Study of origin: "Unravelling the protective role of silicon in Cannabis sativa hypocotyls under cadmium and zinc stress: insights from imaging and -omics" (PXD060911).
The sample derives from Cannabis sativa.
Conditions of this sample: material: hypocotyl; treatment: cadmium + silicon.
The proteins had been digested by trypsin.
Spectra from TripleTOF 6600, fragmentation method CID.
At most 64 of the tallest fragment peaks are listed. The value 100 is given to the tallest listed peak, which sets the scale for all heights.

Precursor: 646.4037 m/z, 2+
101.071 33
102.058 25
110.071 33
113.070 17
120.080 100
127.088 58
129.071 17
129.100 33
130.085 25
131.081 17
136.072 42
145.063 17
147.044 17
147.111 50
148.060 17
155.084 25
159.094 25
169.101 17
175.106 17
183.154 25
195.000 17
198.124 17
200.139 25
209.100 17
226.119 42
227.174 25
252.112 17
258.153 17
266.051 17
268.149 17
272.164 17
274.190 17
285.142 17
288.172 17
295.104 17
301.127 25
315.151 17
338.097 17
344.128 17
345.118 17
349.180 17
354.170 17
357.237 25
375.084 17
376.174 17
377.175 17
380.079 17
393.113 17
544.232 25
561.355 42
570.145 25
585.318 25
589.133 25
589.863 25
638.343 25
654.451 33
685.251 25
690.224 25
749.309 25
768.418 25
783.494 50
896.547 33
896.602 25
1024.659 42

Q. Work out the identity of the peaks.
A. [(147.111, "y1"), (654.451, "y6"), (783.494, "y7"), (1024.659, "y9"), (561.355, "y10(2+)"), (589.863, "y11(2+)"), (638.343, "b6"), (129.100, "y1-H2O"), (130.085, "y1-NH3"), (101.071, "Q immonium")]

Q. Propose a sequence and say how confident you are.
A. LGPQLEIIAPIK [very high]

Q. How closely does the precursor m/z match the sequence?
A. The m/z calculates to 646.4028, so the error is +1.3 ppm.

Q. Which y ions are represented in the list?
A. y1, y6, y7, y9, y10 and y11.

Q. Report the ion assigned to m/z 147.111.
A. The ion y1 accounts for m/z 147.111: the last residue (K), charge 1+.